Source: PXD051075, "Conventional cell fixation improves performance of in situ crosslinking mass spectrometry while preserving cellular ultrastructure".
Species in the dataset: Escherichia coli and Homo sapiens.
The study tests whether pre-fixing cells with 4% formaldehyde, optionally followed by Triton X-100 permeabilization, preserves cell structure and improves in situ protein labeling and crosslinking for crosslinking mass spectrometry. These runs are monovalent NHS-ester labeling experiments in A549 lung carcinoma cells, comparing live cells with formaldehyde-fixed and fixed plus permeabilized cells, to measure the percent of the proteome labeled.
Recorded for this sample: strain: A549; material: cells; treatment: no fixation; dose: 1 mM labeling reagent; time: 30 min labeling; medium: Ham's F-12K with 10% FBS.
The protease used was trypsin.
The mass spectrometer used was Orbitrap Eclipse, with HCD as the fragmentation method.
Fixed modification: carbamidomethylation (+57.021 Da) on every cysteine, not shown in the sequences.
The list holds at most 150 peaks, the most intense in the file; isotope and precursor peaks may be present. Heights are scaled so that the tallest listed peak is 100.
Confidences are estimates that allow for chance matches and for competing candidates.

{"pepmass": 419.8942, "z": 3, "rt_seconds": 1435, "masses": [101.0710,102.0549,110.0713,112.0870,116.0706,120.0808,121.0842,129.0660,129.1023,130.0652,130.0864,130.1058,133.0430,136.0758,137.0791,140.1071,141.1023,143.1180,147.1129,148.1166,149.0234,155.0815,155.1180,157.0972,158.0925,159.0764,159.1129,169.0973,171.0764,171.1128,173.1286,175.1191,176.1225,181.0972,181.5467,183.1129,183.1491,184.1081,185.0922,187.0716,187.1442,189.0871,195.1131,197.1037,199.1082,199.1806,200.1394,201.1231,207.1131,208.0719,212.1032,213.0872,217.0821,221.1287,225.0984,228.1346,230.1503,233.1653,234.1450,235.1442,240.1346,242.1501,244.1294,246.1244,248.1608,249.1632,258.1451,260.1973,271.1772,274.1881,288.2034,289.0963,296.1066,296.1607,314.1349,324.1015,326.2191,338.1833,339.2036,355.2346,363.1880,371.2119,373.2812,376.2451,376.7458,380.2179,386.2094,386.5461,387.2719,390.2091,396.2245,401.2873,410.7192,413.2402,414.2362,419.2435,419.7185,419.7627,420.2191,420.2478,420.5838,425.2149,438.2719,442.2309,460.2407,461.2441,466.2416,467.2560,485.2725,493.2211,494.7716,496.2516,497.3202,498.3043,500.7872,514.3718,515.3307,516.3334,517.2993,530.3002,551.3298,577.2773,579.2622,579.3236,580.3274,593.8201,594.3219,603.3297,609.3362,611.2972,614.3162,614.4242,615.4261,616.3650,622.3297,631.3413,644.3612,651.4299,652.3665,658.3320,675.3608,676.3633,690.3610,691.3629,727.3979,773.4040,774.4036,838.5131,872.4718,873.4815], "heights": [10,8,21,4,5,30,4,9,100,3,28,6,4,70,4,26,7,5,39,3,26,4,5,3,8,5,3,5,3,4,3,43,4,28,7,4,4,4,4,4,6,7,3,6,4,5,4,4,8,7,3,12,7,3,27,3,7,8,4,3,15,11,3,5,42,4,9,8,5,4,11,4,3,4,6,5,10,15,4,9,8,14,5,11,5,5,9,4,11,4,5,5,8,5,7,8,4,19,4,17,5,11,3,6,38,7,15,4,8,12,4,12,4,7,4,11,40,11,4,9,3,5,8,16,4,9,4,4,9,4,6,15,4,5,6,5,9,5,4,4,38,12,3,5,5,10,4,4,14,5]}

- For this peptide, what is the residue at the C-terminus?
  Lysine, written K.

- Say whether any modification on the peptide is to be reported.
  Yes, it bears propionylation on K7.

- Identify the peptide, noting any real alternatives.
  AGEKVEK(+56.03)PDTK, 0.90

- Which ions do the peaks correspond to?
  101.07 [a2], 102.05 [immonium E], 116.07 [y2-NH3^2], 129.07 [b2], 129.10 [y1-H2O], 130.09 [y1-NH3], 130.11 [y1-H2O 13C], 147.11 [y1], 148.12 [y1 13C], 185.09 [b4-NH3^2], 230.15 [y2-H2O], 248.16 [y2], 249.16 [y2 13C], 314.13 [int(PDT)], 363.19 [y3], 413.24 [int(VEK(+56.03))], 414.24 [int(GEKV)], 442.23 [y4-H2O], 460.24 [y4], 461.24 [y4 13C], 485.27 [b5], 500.79 [y8^2], 593.82 [y10^2], 594.32 [y10^2 13C], 614.32 [b6], 644.36 [y5], 773.40 [y6], 774.40 [y6 13C], 872.47 [y7], 873.48 [y7 13C]

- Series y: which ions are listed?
  y1, y2, y3, y4, y5, y6, y7, y8 and y10.